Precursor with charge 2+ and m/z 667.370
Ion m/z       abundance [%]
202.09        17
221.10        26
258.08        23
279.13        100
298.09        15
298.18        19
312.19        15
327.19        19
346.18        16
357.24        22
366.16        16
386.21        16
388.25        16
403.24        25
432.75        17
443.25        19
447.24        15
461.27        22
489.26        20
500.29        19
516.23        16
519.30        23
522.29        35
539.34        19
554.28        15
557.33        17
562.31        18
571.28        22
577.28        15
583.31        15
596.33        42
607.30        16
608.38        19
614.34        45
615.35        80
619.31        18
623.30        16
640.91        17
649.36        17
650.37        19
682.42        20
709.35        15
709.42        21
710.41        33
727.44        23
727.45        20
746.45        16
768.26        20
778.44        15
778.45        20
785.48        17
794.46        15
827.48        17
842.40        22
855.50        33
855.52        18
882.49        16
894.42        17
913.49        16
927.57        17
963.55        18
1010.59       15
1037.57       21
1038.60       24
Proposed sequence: QLTTLGIQLSPY
Estimated confidence: secure, 99%
Molecular formula: C61H100N14O19
Calculated mass: 1332.7289 Da
Share of listed intensity explained: 28%
Source protein: Dystrophin (DMD, P11532)
Residues: 3001-3012
Species: Homo sapiens
Observed mass: 1332.725 Da
Specificity: one end was not made by the enzyme
Fragment annotation:
  279.13 y2 +PY
  366.16 y3 +S
  607.30 y5 +QL
  557.33 b5
  614.34 b6 +G
  727.44 b7 +I
  855.50 b8 +Q
  596.33 b6-H2O
  709.42 b7-H2O
  710.41 b7-NH3
  1038.60 b10-NH3
  298.18 int. LSP

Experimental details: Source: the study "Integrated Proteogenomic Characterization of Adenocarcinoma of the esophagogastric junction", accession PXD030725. Sample organism: Homo sapiens. Conditions of this sample: material: esophagogastric junction tissue. Digestion of the proteins employed trypsin. MS/MS acquired on autoflex.